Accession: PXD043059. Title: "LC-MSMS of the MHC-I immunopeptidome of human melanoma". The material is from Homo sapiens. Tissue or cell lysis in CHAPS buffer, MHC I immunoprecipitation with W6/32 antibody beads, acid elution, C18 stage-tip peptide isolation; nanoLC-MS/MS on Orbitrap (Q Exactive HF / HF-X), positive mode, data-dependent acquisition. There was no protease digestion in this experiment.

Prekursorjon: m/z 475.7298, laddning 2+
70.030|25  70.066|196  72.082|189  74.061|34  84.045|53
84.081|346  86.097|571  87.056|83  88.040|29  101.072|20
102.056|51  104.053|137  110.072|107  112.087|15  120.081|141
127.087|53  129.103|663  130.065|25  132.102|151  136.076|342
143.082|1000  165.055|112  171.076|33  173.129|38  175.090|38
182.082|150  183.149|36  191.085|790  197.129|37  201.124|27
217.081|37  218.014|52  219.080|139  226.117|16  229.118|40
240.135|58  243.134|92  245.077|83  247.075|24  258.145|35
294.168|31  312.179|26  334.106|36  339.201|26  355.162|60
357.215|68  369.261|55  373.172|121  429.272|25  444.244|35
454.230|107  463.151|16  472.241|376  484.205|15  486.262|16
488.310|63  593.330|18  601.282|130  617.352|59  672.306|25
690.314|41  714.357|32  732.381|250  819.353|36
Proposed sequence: SMDEKVEL, near certain
Modified residues: none
Molecular formula: C39H67N9O16S
Theoretical neutral mass: 949.4426 Da
Mass error: +2.5 ppm
Explained intensity: 48%
Cleavages seen: 5 of 7
Order not shown by the fragments: S1-M2, K5-V6
Identified fragments:
m/z 72.082: imm V
m/z 84.045: imm E-H2O
m/z 84.081: imm K-NH3
m/z 86.097: imm L/I
m/z 88.040: imm D
m/z 102.056: imm E
m/z 104.053: imm M
m/z 132.102: y1
m/z 191.085: a2
m/z 219.080: b2
m/z 243.134: y2-H2O
m/z 334.106: b3
m/z 339.201: int(EKV-H2O)
m/z 355.162: int(DEK-H2O)
m/z 357.215: int(EKV)
m/z 373.172: int(DEK)
m/z 463.151: b4
m/z 472.241: int(DEKV)
m/z 488.310: y4
m/z 617.352: y5
m/z 672.306: b6-H2O
m/z 690.314: b6
m/z 732.381: y6
m/z 819.353: b7